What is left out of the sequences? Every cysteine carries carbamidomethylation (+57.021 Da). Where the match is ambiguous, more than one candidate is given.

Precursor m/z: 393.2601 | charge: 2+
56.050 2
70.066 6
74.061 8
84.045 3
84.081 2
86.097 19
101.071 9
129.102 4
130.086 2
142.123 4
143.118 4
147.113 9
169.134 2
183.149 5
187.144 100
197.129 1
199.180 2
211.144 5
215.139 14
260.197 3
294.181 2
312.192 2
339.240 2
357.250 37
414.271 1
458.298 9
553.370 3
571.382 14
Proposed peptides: {"TIITPLK": "very high"}
Precursor mass error: -0.2 ppm
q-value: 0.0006
Species: Leishmania tarentolae
Measured neutral mass: 784.506 Da
Residues whose order the peaks leave open: T1-I2
Peaks accounted for:
56.050 2 ?
70.066 6 imm P
74.061 8 a1
84.045 3 ?
84.081 2 imm K-NH3
86.097 19 imm L/I
101.071 9 ?
129.102 4 y1-H2O
130.086 2 y1-NH3
142.123 4 ?
143.118 4 ?
147.113 9 y1
169.134 2 ?
183.149 5 PL-CO internal
187.144 100 a2
197.129 1 b2-H2O
199.180 2 ?
211.144 5 PL internal
215.139 14 b2
260.197 3 y2
294.181 2 ITP-H2O internal
312.192 2 ITP internal
339.240 2 y3-H2O
357.250 37 y3
414.271 1 ?
458.298 9 y4
553.370 3 y5-H2O
571.382 14 y5

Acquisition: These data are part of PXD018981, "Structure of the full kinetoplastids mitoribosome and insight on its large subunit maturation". The study covers Leishmania tarentolae and Trypanosoma cruzi cruzi. Proteins were cut into peptides with trypsin. Measurements were performed with Q Exactive as the instrument.